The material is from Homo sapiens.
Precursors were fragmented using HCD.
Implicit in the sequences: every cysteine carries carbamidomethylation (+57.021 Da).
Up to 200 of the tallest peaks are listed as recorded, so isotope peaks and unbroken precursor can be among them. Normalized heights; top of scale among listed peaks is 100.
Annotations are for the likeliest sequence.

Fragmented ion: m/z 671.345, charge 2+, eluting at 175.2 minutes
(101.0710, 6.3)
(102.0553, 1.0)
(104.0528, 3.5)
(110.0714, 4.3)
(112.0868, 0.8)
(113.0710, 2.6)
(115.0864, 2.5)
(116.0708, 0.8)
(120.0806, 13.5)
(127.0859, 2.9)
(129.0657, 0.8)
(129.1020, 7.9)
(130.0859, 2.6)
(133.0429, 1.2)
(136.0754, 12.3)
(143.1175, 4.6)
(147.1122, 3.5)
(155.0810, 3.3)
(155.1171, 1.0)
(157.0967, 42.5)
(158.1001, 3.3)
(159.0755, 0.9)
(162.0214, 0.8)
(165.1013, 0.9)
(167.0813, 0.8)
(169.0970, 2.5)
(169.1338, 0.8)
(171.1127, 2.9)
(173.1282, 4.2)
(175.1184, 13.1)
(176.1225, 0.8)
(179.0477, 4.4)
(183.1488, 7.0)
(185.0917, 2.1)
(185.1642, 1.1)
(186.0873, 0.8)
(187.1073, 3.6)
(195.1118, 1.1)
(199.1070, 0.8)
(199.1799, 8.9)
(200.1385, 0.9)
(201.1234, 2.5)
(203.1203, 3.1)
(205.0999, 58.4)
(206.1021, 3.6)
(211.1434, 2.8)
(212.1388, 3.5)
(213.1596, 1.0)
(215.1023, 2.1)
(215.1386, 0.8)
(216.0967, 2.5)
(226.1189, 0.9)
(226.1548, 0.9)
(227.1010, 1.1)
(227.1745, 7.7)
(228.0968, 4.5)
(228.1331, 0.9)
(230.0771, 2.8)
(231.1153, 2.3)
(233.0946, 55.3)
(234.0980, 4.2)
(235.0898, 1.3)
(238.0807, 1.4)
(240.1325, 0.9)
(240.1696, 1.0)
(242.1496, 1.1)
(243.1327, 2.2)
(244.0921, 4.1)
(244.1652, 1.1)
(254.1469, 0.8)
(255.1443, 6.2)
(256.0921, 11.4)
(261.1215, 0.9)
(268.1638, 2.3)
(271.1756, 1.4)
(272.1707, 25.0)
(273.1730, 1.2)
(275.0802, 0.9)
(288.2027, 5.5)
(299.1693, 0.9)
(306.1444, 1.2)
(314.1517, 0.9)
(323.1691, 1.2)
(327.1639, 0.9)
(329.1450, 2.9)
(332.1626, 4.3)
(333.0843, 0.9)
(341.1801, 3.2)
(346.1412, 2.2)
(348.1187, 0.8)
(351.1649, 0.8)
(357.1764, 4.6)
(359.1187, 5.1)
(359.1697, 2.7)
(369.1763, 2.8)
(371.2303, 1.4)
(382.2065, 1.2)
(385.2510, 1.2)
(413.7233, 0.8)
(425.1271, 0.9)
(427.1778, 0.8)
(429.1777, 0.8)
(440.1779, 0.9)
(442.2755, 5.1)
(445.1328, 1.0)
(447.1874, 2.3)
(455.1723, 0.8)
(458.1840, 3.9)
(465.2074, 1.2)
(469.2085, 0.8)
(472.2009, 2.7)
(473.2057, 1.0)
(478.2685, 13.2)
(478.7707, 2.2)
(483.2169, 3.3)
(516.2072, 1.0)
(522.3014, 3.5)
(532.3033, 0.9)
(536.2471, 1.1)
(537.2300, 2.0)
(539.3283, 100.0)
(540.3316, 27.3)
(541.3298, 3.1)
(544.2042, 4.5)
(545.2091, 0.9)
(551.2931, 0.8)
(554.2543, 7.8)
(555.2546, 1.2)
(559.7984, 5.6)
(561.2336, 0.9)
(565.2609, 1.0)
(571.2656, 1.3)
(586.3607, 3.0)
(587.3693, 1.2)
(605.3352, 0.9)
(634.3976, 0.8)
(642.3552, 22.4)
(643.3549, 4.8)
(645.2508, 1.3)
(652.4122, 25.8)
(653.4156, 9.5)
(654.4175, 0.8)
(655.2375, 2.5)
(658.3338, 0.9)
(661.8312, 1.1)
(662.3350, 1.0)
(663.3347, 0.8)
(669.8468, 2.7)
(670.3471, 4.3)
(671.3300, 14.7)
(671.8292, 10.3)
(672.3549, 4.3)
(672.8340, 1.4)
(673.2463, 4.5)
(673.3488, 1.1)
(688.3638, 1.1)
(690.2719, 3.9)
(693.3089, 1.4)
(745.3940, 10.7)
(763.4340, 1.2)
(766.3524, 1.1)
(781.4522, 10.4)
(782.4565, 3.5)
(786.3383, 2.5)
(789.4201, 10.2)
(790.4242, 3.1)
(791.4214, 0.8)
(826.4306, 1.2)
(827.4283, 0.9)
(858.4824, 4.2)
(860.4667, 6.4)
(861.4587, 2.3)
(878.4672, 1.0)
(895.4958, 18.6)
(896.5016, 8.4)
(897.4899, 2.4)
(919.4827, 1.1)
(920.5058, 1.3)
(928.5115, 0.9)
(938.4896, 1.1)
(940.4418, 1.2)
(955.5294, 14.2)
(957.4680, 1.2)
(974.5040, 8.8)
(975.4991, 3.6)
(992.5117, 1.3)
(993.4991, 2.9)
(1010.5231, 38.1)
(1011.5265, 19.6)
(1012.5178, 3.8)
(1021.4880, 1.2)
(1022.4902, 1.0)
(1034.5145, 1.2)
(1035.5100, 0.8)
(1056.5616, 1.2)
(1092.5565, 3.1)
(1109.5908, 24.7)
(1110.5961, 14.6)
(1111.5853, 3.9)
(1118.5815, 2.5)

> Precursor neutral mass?
The neutral mass is 1340.675 Da, from (m/z − 1.00728) × 2.

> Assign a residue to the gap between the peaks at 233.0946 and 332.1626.
Delta = 99.0680; match: valine (V) (residue mass 99.0684).

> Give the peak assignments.
y5 at 539.3283 | a2 at 205.0999 | b2 at 233.0946 | y9 at 1010.5231 | y5 M+1 at 540.3316 | y6 at 652.4122 | y2 at 272.1707 | y10 at 1109.5908 | y9 M+1 at 1011.5265 | y8 at 895.4958 | y10 M+1 at 1110.5961 | y1 at 175.1184 | y7 at 781.4522 | y6 M+1 at 653.4156 | y8 M+1 at 896.5016 | internal-LP-CO at 183.1488 | y2-NH3 at 255.1443 | y4 at 442.2755 | internal-DNE at 359.1187 | internal-GL-CO at 143.1175 | internal-NEL at 357.1764 | b5-NH3 at 544.2042 | b6-NH3 at 673.2463 | b3 at 332.1626 | b2 M+1 at 234.0980 | internal-NE at 244.0921 | internal-VDNE at 458.1840 | b6 at 690.2719 | a2 M+1 at 206.1021 | internal-VD-CO at 187.1073 | M immonium at 104.0528 | y5-NH3 at 522.3014 | y7 M+1 at 782.4565 | internal-PG at 155.0810 | internal-MV-CO at 203.1203 | y10-NH3 at 1092.5565 | y5 M+2 at 541.3298 | internal-GL at 171.1127 | internal-VDN at 329.1450 | internal-PG-CO at 127.0859 | y9-NH3 at 993.4991 | internal-DN at 230.0771 | internal-LP at 211.1434 | internal-DNEL at 472.2009 | b7-NH3 at 786.3383 | internal-NE-CO at 216.0967 | internal-LPG at 268.1638 | internal-MV at 231.1153 | b4 at 447.1874 | internal-MVD at 346.1412 | internal-EL at 243.1327 | internal-VD at 215.1023 | y9-H2O at 992.5117 | y2 M+1 at 273.1730 | y3 at 385.2510 | E immonium at 102.0553 | y8-NH3 at 878.4672 | internal-DNEL M+1 at 473.2057 | b5-NH3 M+1 at 545.2091 | b3-H2O at 314.1517 | b5 at 561.2336 | b4-H2O at 429.1777 | y1 M+1 at 176.1225 | y6 M+2 at 654.4175 | internal-EL-CO at 215.1386 | R-NH3 immonium at 112.0868

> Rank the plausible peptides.
TMVDNELPGLPR
Chance of being right: 99%

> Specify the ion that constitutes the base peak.
mz=539.3283; ion=y5; description=the last 5 residues (PGLPR), charge 1+

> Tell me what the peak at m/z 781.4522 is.
Ion y7 is the peak at m/z 781.4522: the last 7 residues (ELPGLPR), charge 1+.